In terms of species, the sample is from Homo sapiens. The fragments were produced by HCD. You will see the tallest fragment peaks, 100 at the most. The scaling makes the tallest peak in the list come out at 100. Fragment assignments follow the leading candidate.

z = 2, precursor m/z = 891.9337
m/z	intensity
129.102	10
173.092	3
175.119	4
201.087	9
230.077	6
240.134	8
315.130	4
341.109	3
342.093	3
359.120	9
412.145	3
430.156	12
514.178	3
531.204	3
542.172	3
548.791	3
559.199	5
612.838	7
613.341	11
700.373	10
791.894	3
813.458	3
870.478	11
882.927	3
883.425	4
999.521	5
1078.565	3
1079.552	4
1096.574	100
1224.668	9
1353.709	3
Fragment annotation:
175.119: y1 +R
613.341: y5
700.373: y6 +S
813.458: y7 +L
870.478: y8 +G
999.521: y9 +E
1096.574: y10 +P
548.791: y10 2+
1224.668: y11 +K
612.838: y11 2+
1353.709: y12 +E
791.894: y14 2+ +ND
201.087: b2 +AE
315.130: b3 +N
430.156: b4 +D
559.199: b5 +E
1078.565: y10-H2O
1079.552: y10-NH3
412.145: b4-H2O
542.172: b5-NH3
173.092: a2
531.204: a5
882.927: precursor-H2O 2+
883.425: precursor-NH3 2+
230.077: int ND
341.109: int END-H2O
359.120: int END
First choice: AENDEKPEGLSPNLNR
Confidence in the match: 0.99
Calculated mass: 1781.8544 Da | Intensity explained: 91% | Organism: Homo sapiens